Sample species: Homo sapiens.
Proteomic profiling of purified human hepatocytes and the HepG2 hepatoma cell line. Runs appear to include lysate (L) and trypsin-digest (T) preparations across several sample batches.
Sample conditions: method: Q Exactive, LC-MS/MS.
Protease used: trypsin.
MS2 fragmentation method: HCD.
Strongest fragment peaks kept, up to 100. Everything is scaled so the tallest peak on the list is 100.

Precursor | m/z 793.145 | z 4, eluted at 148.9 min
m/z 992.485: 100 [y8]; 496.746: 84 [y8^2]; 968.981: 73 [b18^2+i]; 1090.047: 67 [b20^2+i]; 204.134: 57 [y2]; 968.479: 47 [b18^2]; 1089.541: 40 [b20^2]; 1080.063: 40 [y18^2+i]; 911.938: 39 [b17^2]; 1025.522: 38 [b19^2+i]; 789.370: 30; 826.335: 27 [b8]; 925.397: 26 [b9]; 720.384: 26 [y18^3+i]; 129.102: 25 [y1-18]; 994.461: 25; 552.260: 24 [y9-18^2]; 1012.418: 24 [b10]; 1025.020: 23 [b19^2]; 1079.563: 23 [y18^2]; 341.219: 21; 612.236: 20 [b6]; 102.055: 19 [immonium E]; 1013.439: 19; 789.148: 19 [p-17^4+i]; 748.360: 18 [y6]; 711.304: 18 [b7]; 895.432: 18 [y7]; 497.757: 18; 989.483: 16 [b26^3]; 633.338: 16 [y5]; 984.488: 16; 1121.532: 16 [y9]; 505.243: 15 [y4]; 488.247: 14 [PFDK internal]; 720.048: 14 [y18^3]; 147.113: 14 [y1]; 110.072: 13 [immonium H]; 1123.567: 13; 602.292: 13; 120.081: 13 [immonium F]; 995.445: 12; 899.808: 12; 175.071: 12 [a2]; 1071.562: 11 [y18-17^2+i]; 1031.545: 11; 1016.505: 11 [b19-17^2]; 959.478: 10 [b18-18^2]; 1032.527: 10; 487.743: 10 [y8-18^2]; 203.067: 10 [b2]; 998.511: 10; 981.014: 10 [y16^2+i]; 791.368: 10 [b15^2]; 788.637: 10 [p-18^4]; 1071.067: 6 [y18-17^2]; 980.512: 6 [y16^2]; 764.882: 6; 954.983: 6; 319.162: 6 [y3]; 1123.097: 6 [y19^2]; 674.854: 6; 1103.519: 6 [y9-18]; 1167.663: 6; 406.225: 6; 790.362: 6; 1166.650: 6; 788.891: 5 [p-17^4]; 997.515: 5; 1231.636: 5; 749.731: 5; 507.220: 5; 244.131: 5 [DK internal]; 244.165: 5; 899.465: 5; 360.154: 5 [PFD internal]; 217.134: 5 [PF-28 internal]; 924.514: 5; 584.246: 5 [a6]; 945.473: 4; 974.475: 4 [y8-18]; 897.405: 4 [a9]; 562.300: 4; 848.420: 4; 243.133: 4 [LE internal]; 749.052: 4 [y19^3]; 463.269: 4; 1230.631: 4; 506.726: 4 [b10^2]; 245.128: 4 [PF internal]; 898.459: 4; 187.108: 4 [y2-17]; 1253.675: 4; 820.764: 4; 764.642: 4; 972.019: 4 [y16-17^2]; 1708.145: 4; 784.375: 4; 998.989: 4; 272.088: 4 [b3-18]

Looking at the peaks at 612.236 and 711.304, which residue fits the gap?
Here the gap is 99.068, a match for valine (V) with its residue mass of 99.068.

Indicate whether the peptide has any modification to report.
No.

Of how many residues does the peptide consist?
28 residues long.

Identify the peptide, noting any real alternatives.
{"DSSGQHVDVSPTSQRLQLLEPFDKWDGK": "99%"}

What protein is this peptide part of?
Aconitate hydratase, mitochondrial (ACO2, Q99798), residues 550 to 577.

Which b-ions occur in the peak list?
b2, b6, b7, b8, b9, b10, b15, b17, b18, b19, b20 and b26.